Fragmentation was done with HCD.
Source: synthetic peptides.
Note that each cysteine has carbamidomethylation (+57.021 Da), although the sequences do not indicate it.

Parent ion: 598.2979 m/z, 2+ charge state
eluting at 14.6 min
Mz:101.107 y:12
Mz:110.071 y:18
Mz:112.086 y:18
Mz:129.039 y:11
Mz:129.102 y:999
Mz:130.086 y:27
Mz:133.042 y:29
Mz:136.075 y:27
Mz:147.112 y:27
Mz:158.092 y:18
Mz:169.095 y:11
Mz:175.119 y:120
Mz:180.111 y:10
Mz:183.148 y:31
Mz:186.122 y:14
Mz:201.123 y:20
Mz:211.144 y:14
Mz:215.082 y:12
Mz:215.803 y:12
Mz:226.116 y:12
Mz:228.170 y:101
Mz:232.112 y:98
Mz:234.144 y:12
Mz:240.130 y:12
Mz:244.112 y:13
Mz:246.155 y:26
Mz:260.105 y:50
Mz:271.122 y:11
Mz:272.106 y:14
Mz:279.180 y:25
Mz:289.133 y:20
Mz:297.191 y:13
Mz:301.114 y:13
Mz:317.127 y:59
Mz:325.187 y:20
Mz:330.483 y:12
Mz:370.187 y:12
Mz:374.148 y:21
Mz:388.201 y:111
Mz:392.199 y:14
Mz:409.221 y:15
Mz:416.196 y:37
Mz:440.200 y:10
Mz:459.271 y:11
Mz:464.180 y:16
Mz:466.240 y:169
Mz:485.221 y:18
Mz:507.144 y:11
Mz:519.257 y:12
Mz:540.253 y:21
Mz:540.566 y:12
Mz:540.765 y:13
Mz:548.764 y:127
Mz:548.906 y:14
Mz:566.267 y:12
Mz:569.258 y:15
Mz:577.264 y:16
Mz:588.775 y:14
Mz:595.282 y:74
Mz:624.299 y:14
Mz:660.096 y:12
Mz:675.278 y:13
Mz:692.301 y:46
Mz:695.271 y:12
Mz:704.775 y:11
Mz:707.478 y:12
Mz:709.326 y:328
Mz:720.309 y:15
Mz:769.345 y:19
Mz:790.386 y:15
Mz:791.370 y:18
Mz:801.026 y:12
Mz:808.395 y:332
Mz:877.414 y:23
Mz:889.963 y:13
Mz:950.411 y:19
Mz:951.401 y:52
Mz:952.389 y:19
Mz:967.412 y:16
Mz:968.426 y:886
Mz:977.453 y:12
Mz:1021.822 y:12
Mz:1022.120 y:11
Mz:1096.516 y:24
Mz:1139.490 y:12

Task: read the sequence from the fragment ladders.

The precursor has m/z 598.2979 and charge 2+, which gives a neutral mass of 1194.581 Da.

y series, reading in from the C-terminus, initial value water plus a proton (19.018):
y1 175.119: +156.101 = R
y2 246.155: +71.036 = A
y3 409.221: +163.066 = Y
y4 466.240: +57.019 = G
y5 595.282: +129.042 = E
y6 709.326: +114.044 = N
y7 808.395: +99.069 = V
y8 968.426: +160.031 = C(+57.02)
y9 1096.516: +128.090 = K
Subtracting the last y ion from MH+: 99.07 = V

With a proton (1.007) as the starting point, the b ladder from the N-terminus reads:
b2 228.170: +227.163 = a gap that may be K + V (this step gives no order)
b3 388.201: +160.031 = C(+57.02)

We match the spectrum to VKCVNEGYAR, calculated mass 1194.582 Da.

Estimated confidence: secure
Ions assigned:
K immonium 101.107
R-NH3 immonium 112.086
C(cam) immonium 133.042
Y immonium 136.075
y1-NH3 158.092
y1 175.119
b2-NH3 211.144
b2 228.170
internal-CV-CO 232.112
y2 246.155
internal-CV 260.105
internal-KC 289.133
internal-NEG 301.114
b3-H2O 370.187
internal-CVN 374.148
b3 388.201
y3 409.221
internal-NEGY 464.180
y4 466.240
y9-NH3²⁺ 540.253
y9²⁺ 548.764
y5 595.282
y6-NH3 692.301
y6 709.326
y7-H2O 790.386
y7-NH3 791.370
y7 808.395
y8-H2O 950.411
y8-NH3 951.401
y8 968.426
y9 1096.516